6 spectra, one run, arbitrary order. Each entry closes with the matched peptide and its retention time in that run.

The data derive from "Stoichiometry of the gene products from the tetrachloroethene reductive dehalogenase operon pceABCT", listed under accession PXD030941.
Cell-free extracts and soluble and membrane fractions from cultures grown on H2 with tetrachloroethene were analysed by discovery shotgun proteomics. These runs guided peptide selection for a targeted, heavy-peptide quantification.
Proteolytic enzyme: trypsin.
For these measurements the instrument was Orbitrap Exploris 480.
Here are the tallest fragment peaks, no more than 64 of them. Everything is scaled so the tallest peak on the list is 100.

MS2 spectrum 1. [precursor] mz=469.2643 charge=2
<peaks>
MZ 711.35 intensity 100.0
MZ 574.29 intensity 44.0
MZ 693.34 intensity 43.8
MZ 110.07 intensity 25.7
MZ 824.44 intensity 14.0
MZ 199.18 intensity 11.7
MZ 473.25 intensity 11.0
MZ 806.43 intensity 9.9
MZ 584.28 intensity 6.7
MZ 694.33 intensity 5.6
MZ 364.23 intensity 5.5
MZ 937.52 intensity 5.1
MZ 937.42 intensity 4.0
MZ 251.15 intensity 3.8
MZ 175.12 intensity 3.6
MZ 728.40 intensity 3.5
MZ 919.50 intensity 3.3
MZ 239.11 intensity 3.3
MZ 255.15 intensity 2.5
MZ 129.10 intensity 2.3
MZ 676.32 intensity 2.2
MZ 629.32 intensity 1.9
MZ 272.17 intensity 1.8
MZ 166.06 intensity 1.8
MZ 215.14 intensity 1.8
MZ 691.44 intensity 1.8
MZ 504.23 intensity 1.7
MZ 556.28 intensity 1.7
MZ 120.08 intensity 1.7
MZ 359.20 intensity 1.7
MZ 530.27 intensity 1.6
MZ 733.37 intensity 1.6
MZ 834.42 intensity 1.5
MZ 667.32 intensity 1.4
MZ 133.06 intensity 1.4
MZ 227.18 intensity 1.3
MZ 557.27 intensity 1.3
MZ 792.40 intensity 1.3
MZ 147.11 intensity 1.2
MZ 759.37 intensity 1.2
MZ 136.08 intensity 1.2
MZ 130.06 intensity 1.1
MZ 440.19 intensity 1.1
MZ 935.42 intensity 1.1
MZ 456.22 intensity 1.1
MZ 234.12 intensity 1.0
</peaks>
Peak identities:
175.12,y1 +R
272.17,y2 +P
359.20,y3 +S
473.25,y4 +N
574.29,y5 +T
711.35,y6 +H
824.44,y7 +I
227.18,b2 +II
364.23,b3 +H
255.15,y2-NH3
456.22,y4-NH3
556.28,y5-H2O
557.27,y5-NH3
693.34,y6-H2O
694.33,y6-NH3
806.43,y7-H2O
199.18,a2
937.52,precursor
239.11,internal HT
251.15,internal IH
440.19,internal HTNS
110.07,imm. H
First choice: IIHTNSPR
Posterior probability: 99%
Elution time: 41.1 minutes

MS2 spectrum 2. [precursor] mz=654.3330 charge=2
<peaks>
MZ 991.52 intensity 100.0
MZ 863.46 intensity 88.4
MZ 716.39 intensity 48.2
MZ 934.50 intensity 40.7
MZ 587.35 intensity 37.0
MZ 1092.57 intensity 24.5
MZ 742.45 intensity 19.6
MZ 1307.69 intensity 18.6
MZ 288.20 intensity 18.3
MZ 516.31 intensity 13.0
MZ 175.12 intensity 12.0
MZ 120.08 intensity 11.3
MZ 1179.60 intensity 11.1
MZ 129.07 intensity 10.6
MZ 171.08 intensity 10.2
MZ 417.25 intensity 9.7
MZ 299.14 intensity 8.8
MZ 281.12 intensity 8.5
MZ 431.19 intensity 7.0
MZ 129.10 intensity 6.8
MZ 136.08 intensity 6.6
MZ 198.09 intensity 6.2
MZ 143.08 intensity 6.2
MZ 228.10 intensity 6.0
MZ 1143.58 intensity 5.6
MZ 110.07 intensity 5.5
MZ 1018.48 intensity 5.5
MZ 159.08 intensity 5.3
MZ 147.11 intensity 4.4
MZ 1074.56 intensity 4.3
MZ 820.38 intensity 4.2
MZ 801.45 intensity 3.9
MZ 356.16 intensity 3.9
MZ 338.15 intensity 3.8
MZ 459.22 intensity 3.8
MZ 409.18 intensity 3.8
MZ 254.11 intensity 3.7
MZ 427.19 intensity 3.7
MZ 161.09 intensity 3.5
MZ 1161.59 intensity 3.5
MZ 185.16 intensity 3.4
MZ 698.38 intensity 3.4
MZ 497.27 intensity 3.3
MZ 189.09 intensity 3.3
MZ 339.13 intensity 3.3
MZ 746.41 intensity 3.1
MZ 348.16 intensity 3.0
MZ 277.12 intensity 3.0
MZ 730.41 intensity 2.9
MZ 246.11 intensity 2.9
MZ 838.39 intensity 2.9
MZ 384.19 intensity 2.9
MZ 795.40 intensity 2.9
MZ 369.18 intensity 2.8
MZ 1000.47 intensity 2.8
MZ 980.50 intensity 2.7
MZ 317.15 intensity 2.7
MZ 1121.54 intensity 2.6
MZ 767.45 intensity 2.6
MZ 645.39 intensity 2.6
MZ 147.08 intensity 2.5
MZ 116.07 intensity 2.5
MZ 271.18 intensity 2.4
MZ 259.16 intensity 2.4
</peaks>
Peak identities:
175.12,y1 +R
288.20,y2 +L
417.25,y3 +E
516.31,y4 +V
587.35,y5 +A
716.39,y6 +E
863.46,y7 +F
934.50,y8 +A
991.52,y9 +G
1092.57,y10 +T
1179.60,y11 +S
129.07,b2 +GA
317.15,b4 +ST
271.18,y2-NH3
698.38,y6-H2O
1074.56,y10-H2O
1161.59,y11-H2O
198.09,b3-H2O
299.14,b4-H2O
356.16,b5-H2O
427.19,b6-H2O
159.08,internal AS
161.09,internal ST-CO
171.08,internal ST-H2O
189.09,internal ST
228.10,internal STG-H2O
246.11,internal STG
277.12,internal FE
348.16,internal AFE
120.08,imm. F
First choice: GASTGAFEAVELR
Posterior probability: 99%
Elution time: 57.0 minutes

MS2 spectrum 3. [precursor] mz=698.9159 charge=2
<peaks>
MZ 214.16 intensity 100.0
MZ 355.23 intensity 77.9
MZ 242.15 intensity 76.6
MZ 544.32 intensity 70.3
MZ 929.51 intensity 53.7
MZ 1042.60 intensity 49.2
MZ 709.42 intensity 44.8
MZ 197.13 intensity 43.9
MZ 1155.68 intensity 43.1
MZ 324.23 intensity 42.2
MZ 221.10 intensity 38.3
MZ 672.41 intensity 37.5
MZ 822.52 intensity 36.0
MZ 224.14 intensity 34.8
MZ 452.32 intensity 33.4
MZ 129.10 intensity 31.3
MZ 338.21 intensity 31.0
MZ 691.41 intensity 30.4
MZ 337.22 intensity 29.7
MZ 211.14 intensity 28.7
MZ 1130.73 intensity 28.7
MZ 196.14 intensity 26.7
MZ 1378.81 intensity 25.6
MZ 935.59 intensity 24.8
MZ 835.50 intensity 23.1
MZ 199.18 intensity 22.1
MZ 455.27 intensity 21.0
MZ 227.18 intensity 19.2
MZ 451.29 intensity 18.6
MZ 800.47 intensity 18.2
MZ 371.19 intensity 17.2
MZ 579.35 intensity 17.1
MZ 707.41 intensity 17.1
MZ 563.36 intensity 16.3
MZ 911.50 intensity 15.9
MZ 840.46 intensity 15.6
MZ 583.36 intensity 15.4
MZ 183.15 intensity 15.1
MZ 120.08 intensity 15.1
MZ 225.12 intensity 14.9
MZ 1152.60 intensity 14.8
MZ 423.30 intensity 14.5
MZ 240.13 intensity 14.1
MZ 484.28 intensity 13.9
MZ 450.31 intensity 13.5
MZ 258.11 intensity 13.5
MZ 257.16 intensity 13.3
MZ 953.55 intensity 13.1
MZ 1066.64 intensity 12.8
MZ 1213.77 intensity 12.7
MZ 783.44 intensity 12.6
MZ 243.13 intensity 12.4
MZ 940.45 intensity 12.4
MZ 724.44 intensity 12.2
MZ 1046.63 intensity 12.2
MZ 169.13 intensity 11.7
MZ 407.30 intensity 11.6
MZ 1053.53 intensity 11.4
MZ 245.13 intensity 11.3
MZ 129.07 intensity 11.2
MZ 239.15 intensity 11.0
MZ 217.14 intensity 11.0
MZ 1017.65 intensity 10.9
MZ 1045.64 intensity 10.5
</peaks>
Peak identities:
221.10,y2 +MA
544.32,y5 +PLL
672.41,y6 +K
800.47,y7 +Q
929.51,y8 +E
1042.60,y9 +I
1155.68,y10 +L
242.15,b2 +QL
355.23,b3 +L
783.44,y7-NH3
911.50,y8-H2O
224.14,b2-H2O
225.12,b2-NH3
337.22,b3-H2O
338.21,b3-NH3
450.31,b4-H2O
451.29,b4-NH3
579.35,b5-H2O
707.41,b6-H2O
835.50,b7-H2O
1045.64,b9-H2O
1046.63,b9-NH3
214.16,a2
183.15,internal PL-CO
199.18,internal LL-CO
211.14,internal PL
217.14,internal LM-CO
227.18,internal LL
243.13,internal IE
245.13,internal LM
257.16,internal QK
258.11,internal EQ
324.23,internal PLL
371.19,internal IEQ
452.32,internal KPLL
455.27,internal PLLM
484.28,internal LIEQ
First choice: QLLIEQKPLLMA
Posterior probability: 99%
Elution time: 67.4 minutes

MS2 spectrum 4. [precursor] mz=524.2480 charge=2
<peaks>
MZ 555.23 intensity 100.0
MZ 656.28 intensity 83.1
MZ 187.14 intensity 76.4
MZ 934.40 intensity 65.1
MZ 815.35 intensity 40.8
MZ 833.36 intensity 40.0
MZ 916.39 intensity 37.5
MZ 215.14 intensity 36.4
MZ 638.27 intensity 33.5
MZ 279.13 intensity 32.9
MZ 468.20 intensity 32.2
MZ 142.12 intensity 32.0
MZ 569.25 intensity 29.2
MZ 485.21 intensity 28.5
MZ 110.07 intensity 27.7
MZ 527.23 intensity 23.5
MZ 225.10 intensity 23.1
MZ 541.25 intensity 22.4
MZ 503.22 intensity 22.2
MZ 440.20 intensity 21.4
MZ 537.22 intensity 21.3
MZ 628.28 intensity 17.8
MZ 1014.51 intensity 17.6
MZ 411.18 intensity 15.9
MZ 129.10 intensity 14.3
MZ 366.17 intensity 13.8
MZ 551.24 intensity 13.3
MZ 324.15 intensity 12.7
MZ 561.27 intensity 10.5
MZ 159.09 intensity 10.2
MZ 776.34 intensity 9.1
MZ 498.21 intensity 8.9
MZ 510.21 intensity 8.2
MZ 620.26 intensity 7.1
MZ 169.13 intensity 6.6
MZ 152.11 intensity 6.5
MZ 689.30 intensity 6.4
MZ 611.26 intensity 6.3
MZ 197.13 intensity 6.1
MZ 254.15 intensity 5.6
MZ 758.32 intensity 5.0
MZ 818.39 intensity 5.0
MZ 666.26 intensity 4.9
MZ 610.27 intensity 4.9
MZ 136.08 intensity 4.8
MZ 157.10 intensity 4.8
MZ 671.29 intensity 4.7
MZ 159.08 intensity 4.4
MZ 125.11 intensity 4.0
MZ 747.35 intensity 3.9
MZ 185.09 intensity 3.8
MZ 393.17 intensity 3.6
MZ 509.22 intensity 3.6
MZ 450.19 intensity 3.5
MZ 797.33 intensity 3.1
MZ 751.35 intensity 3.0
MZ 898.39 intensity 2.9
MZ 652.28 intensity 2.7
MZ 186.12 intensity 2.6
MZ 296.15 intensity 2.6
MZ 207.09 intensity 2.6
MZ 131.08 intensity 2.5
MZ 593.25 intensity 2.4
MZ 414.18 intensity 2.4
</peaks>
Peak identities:
279.13,y2 +PY
366.17,y3 +S
503.22,y4 +H
689.30,y5 +W
776.34,y6 +S
833.36,y7 +G
934.40,y8 +T
215.14,b2 +IT
485.21,y4-H2O
671.29,y5-H2O
758.32,y6-H2O
815.35,y7-H2O
916.39,y8-H2O
197.13,b2-H2O
254.15,b3-H2O
751.35,b7-H2O
187.14,a2
131.08,internal TG-CO
157.10,internal SP-CO
159.08,internal TG
185.09,internal SP
207.09,internal HS-H2O
225.10,internal HS
296.15,internal WH-CO
324.15,internal WH
393.17,internal SWH-H2O
411.18,internal SWH
468.20,internal GSWH
498.21,internal SWHS
110.07,imm. H
136.08,imm. Y
159.09,imm. W
First choice: ITGSWHSPY
Posterior probability: 99%
Elution time: 51.3 minutes

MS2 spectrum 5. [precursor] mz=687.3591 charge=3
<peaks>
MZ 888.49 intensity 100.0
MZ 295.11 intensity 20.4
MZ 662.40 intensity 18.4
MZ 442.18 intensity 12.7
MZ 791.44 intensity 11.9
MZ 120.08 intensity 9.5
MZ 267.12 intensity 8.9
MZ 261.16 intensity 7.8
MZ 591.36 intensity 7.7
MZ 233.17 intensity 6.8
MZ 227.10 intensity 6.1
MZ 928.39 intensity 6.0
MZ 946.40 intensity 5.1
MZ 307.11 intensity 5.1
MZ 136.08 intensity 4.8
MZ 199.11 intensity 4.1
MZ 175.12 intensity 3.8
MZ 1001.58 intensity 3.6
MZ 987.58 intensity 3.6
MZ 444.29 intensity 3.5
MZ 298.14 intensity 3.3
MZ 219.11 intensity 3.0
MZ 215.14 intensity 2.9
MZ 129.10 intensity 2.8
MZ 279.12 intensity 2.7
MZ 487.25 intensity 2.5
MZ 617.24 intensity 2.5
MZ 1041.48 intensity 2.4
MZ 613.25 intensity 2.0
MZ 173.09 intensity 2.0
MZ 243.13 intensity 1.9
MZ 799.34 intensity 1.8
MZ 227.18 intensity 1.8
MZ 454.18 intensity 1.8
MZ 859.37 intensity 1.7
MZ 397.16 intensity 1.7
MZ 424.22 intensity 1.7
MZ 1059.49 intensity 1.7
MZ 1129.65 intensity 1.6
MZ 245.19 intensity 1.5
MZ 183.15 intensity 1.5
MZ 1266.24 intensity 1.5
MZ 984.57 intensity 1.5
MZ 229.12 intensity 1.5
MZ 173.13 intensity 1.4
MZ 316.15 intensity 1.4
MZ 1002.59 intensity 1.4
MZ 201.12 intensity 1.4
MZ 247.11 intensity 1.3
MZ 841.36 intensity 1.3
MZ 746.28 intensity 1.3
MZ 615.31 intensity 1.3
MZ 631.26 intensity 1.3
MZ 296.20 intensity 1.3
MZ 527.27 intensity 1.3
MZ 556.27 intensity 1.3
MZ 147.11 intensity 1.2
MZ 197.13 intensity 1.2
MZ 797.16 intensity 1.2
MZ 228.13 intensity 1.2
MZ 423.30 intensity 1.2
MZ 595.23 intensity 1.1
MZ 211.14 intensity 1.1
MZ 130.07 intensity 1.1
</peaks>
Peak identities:
175.12,y1 +R
444.29,y4 +AVV
591.36,y5 +F
662.40,y6 +A
791.44,y7 +E
888.49,y8 +P
1001.58,y9 +L
243.13,b2 +LE
631.26,b6
859.37,b8 +LD
946.40,b9 +S
1059.49,b10 +L
613.25,b6-H2O
841.36,b8-H2O
928.39,b9-H2O
1041.48,b10-H2O
215.14,a2
173.13,internal SL-CO
183.15,internal LP-CO
199.11,internal PE-CO
201.12,internal SL
211.14,internal LP
219.11,internal AF
227.10,internal PE
227.18,internal LL
229.12,internal LD
298.14,internal PEA
316.15,internal SLD
120.08,imm. F
First choice: LEN(deam)GESLDSLLPEAFAVVR
Posterior probability: 95%
Elution time: 76.4 minutes

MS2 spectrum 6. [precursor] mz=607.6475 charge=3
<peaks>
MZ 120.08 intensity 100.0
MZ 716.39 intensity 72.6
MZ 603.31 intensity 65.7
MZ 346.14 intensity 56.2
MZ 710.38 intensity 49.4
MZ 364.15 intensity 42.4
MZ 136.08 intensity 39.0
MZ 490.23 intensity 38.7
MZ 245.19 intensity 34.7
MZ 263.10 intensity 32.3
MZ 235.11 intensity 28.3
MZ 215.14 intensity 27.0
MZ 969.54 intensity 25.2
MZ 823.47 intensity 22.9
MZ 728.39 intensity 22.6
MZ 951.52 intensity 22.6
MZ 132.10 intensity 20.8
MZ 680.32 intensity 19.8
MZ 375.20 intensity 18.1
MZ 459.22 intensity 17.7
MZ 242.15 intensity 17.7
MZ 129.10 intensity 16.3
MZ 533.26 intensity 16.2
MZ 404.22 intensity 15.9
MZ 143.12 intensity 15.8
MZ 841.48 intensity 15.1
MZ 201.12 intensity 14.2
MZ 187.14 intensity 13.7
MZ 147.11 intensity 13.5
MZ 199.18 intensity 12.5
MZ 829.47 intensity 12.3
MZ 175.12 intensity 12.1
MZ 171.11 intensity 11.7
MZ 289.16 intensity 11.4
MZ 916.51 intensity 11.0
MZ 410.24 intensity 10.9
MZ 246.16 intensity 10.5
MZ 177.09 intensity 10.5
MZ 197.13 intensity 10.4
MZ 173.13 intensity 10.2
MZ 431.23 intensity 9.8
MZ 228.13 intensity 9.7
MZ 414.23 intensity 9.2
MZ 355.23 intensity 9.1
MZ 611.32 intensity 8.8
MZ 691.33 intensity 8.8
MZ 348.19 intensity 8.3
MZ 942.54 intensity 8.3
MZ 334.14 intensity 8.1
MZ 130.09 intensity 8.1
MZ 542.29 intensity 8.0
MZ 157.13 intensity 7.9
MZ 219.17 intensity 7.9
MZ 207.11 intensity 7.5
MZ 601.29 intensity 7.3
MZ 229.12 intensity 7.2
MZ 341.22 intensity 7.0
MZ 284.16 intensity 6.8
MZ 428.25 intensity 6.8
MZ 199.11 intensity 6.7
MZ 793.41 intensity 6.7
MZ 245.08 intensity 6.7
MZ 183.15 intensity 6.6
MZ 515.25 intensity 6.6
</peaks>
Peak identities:
175.12,y1 +R
246.16,y2 +A
375.20,y3 +E
490.23,y4 +D
603.31,y5 +I
716.39,y6 +L
829.47,y7 +I
916.51,y8 +S
235.11,b2 +YA
348.19,b3 +I
691.33,b6 +VDE
207.11,a2
136.08,imm. Y
First choice: YAIVDEVDSILIDEAR
Posterior probability: 99%
Elution time: 74.4 minutes